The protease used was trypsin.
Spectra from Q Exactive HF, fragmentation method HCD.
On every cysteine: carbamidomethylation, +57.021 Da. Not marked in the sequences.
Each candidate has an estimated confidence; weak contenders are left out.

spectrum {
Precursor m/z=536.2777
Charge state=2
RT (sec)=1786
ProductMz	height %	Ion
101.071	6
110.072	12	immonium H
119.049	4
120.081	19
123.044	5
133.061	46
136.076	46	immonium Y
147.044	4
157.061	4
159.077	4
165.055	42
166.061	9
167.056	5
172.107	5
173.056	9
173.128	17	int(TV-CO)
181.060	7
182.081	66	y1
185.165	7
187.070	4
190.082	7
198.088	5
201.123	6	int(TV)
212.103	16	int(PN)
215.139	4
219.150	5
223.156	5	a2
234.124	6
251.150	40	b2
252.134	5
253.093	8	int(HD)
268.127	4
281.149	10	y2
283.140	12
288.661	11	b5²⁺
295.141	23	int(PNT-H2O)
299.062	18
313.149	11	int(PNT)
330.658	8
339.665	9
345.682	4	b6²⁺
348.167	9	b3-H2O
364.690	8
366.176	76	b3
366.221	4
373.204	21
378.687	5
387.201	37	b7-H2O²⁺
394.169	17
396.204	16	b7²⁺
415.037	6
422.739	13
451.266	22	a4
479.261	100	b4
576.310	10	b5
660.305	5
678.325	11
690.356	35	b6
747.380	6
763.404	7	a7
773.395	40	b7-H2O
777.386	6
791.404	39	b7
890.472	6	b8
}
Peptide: LHDIPNTVY
Confidence in the match: very strong, 99%
Could also be: nothing close
Calculated mass: 1070.5397 Da
Precursor mass error: +1.1 ppm
Cleavages seen: 7 of 8
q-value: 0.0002
Order taken from the database: L1-H2